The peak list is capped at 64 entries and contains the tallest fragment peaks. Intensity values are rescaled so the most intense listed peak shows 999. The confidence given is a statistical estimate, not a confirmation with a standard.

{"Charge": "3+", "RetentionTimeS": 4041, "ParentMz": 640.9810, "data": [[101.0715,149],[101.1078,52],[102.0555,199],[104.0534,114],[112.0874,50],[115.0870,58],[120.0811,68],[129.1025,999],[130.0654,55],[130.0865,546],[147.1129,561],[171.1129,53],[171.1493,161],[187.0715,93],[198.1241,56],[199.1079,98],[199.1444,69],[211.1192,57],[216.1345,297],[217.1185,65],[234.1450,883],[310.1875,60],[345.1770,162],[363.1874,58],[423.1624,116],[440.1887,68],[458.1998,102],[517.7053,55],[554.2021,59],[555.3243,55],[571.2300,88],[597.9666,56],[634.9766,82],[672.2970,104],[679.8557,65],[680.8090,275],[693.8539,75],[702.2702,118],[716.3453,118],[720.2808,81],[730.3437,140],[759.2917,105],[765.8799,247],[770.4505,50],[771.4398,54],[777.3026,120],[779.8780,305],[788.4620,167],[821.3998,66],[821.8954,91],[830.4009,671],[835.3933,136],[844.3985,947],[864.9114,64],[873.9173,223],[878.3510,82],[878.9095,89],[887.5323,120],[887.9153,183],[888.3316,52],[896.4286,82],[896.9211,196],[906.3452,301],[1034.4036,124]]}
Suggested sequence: EGDRMMGEQVARVVESK, 99%
PTMs: none
Calculated monoisotopic mass: 1919.9193 Da
Precursor error: +1.0 ppm
Bonds covered: 13 of 16
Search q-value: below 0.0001
Species: Mus musculus
Measured neutral mass: 1919.921 Da
Explained peaks:
147.11 → y1 +K
234.15 → y2 +S
363.19 → y3 +E
788.46 → y7
887.53 → y8 +V
597.97 → y16 3+
187.07 → b2 +EG
458.20 → b4 +DR
720.28 → b6 +MM
777.30 → b7 +G
906.35 → b8 +E
1034.40 → b9 +Q
517.71 → b9 2+
680.81 → b12 2+ +VAR
730.34 → b13 2+ +V
779.88 → b14 2+ +V
844.40 → b15 2+ +E
887.92 → b16 2+ +S
129.10 → y1-H2O
130.09 → y1-NH3
216.13 → y2-H2O
217.12 → y2-NH3
345.18 → y3-H2O
770.45 → y7-H2O
771.44 → y7-NH3
440.19 → b4-H2O
571.23 → b5-H2O
702.27 → b6-H2O
759.29 → b7-H2O
888.33 → b8-H2O
672.30 → b12-NH3 2+
835.39 → b15-H2O 2+
878.91 → b16-H2O 2+
102.06 → a1
878.35 → a8
634.98 → precursor-H2O 3+
171.11 → int(VA)
171.15 → int(VV-CO)
199.14 → int(VV)
101.07 → immonium Q
101.11 → immonium K
104.05 → immonium M
112.09 → immonium R-NH3

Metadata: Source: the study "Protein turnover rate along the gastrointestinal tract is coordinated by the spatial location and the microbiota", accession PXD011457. The material is from Mus musculus. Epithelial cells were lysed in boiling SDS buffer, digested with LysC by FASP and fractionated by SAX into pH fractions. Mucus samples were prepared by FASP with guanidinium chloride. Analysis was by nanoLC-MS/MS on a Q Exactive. Experimental condition: fraction: SAX fraction pH 11. Tandem mass spectra were obtained by HCD.